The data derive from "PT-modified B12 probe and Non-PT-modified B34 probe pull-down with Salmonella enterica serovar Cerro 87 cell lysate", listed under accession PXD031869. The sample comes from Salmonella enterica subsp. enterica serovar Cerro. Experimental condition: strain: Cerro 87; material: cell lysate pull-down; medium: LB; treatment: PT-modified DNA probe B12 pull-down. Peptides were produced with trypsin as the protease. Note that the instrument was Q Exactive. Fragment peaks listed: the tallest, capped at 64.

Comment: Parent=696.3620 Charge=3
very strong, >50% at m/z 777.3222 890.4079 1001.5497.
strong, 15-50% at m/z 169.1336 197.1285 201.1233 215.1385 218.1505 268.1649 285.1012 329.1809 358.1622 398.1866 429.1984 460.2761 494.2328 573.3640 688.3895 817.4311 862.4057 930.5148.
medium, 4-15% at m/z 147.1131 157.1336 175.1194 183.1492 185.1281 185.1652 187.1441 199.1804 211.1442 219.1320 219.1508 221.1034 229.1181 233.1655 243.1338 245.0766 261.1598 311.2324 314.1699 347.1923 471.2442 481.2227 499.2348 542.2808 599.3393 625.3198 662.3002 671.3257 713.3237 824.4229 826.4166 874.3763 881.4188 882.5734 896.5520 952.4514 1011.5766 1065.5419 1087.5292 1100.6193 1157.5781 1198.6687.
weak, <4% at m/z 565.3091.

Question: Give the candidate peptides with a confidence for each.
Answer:
1. M[Oxidation]HITYDLPVAIEDILEAK, probability 99%

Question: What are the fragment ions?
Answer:
| m/z | ion |
|---|---|
| 147.1131 | y1 |
| 157.1336 | int(AI-28) |
| 169.1336 | int(PV-28) |
| 183.1492 | int(LP-28) |
| 185.1281 | int(AI) |
| 187.1441 | int(IT-28) |
| 197.1285 | int(PV) |
| 201.1233 | y2-17 |
| 211.1442 | int(LP) |
| 215.1385 | int(IT) |
| 218.1505 | y2 |
| 221.1034 | b2-64 |
| 229.1181 | int(DL) |
| 243.1338 | int(IE) |
| 245.0766 | int(ED) |
| 268.1649 | int(PVA) |
| 285.1012 | b2 |
| 314.1699 | int(AIE) |
| 329.1809 | y3-18 |
| 347.1923 | y3 |
| 358.1622 | int(IED) |
| 398.1866 | b3 |
| 429.1984 | int(AIED) |
| 460.2761 | y4 |
| 471.2442 | int(IEDI) |
| 481.2227 | b4-18 |
| 494.2328 | b8^2+ |
| 499.2348 | b4 |
| 573.3640 | y5 |
| 599.3393 | y11^2+ |
| 625.3198 | int(PVAIED) |
| 662.3002 | b5 |
| 688.3895 | y6 |
| 713.3237 | b6-64 |
| 777.3222 | b6 |
| 817.4311 | y7 |
| 890.4079 | b7 |
| 930.5148 | y8 |
| 1001.5497 | y9 |
| 1100.6193 | y10 |
| 1157.5781 | b10 |